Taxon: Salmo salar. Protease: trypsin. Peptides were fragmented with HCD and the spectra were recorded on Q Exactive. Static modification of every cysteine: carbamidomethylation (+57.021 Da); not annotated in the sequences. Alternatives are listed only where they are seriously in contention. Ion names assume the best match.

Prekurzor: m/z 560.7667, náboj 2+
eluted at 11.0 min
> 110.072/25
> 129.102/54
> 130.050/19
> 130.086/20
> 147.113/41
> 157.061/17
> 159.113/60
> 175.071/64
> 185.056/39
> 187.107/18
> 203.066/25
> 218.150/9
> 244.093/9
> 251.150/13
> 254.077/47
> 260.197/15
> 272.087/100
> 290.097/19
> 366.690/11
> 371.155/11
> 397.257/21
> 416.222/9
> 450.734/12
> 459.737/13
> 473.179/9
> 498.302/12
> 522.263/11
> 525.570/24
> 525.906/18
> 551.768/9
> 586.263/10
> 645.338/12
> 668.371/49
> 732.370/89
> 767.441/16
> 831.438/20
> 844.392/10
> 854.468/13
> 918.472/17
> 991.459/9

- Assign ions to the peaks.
  y1 +K = 147.113, y2 +L = 260.197, y3 +H = 397.257, y4 +T = 498.302, y5 +M(ox) = 645.338, y6 +S = 732.370, y6^2+ = 366.690, y7 +V = 831.438, y7^2+ = 416.222, y8 +S = 918.472, y8^2+ = 459.737, b2 +DS = 203.066, b3 +S = 290.097, y1-18 = 129.102, y1-17 = 130.086, y6-64 = 668.371, y7-64 = 767.441, y8-64 = 854.468, y8-18^2+ = 450.734, b2-18 = 185.056, b3-18 = 272.087, b4-18 = 371.155, a2 = 175.071, p-18^2+ = 551.768, int. SV-28 = 159.113, int. SV = 187.107, int. HL = 251.150, int. SM(ox)TH = 473.179, Imm-H = 110.072

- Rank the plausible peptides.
  1. DSSVSM(ox)THLK, probability 99%

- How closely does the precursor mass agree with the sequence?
  Referenced to the computed m/z of 560.7688, the error is -3.7 ppm.

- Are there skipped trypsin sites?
  Missed cleavages: none.